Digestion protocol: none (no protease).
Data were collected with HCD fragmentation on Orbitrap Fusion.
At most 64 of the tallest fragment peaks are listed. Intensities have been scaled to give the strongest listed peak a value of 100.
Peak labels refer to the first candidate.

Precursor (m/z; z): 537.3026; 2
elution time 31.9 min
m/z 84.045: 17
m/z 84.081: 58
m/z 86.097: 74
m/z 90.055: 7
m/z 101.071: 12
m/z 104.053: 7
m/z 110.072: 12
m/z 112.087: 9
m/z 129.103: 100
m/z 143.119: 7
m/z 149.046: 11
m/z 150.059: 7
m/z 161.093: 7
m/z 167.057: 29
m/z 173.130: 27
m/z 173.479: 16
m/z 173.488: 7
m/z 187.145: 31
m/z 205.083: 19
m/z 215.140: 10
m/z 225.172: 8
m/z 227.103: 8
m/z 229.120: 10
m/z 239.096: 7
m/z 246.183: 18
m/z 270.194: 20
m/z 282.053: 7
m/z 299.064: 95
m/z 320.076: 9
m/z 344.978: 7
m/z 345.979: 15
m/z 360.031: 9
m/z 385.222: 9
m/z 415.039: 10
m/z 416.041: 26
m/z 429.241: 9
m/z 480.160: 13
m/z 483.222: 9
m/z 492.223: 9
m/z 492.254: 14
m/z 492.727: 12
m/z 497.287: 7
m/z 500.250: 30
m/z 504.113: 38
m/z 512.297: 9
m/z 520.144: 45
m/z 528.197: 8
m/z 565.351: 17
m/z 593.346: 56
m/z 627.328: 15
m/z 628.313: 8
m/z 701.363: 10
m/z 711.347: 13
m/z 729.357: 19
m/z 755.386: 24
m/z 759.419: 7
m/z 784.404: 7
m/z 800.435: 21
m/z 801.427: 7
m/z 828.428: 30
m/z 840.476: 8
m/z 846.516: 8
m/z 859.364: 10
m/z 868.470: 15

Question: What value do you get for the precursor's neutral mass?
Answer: The value is 1072.591 Da, the product of (m/z − 1.00728) and 2.

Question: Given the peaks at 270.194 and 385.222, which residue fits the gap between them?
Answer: Gap of 115.028 observed, consistent with residue mass 115.027 for aspartate (D).

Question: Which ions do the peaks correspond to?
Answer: 246.183 -> y2 +KV, 270.194 -> b2 +RI, 385.222 -> b3 +D, 500.250 -> b4 +D, 628.313 -> b5 +Q, 729.357 -> b6 +T, 828.428 -> b7 +V, 215.140 -> y4-NH3++, 483.222 -> b4-NH3, 711.347 -> b6-H2O, 701.363 -> a6, 800.435 -> a7, 84.045 -> imm(Q-NH3), 84.081 -> imm(K-NH3), 86.097 -> imm(L/I), 101.071 -> imm(Q), 112.087 -> imm(R-NH3)

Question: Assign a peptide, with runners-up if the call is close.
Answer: RIDDQTVKV (confident, 99%)